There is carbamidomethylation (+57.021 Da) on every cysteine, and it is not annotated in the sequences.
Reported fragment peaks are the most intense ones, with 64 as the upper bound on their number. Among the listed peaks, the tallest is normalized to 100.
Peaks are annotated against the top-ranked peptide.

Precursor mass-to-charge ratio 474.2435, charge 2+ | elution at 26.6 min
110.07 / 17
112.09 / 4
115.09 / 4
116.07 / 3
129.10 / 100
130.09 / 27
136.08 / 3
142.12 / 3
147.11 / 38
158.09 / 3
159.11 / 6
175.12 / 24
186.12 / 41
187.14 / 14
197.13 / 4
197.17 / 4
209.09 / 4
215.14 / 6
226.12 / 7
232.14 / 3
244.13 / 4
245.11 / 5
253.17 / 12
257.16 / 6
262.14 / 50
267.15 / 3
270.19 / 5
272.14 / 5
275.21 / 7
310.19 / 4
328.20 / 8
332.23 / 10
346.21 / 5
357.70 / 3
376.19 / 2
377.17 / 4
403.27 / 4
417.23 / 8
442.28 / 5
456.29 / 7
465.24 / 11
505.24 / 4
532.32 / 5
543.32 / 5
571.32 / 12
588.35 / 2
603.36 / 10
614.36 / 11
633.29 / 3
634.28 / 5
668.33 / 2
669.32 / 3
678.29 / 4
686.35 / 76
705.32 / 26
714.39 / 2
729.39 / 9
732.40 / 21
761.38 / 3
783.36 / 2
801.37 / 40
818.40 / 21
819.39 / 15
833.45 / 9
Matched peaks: {"imm. R-NH3": 112.09, "y1-H2O": 129.10, "y1-NH3": 130.09, "y1": 147.11, "y2-H2O": 244.13, "y2-NH3": 245.11, "b2-NH3": 253.17, "y2": 262.14, "b2": 270.19, "y3": 377.17, "b4": 442.28, "prec-H2O²⁺": 465.24, "a5": 543.32, "b5": 571.32, "b6-NH3": 669.32, "y6": 678.29, "b6": 686.35, "b7-H2O": 783.36, "b7": 801.37}
Proposed sequence: IRATEDDK - firm, 99%
Modified residues: none | Molecular formula: C38H66N12O16 | Matched intensity: 53% | Bonds covered: 5 of 7 | Precursor neutral mass: 946.472 Da | Order not shown by the fragments: I1-R2, A3-T4

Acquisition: Cleavage enzyme: trypsin. Precursors were fragmented using HCD; instrument: Orbitrap Exploris 480.